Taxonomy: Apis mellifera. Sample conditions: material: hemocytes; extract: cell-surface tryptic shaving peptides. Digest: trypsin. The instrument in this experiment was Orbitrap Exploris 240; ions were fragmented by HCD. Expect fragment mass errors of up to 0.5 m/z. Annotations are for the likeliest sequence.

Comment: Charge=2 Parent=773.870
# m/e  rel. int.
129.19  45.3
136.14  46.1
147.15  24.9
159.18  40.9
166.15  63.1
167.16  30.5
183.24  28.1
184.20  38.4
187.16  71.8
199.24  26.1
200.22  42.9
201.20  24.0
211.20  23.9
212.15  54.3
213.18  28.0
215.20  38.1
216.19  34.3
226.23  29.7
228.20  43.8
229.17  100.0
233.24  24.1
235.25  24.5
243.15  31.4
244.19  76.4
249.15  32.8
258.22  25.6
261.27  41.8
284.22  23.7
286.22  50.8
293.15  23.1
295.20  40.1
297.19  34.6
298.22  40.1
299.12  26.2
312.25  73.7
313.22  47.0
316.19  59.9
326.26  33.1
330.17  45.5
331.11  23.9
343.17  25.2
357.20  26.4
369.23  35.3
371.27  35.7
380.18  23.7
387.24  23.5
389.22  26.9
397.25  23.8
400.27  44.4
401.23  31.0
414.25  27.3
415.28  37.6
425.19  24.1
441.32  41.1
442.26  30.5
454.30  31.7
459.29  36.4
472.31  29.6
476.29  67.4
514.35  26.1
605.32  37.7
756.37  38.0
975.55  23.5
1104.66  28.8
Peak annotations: b2 = 229.17 | y4 = 476.29 | b2-NH3 = 212.15 | b3 = 330.17 | y2 = 261.27 | y5 = 605.32 | y3-H2O = 371.27 | y2-H2O = 243.15 | y9 = 1104.66 | y3 = 389.22 | y1 = 147.15 | b4-H2O = 425.19 | b2-H2O = 211.20 | y8 = 975.55
Proposed sequence: NNTLEEQLESQNK - near certain
PTMs: none
Chemical formula: C62H103N19O27
Monoisotopic mass: 1545.7271 Da
Share of listed intensity explained: 24%
Bonds covered: 9 of 12
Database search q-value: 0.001
Measured neutral mass: 1545.725 Da
Residues whose order the peaks leave open: E6-L8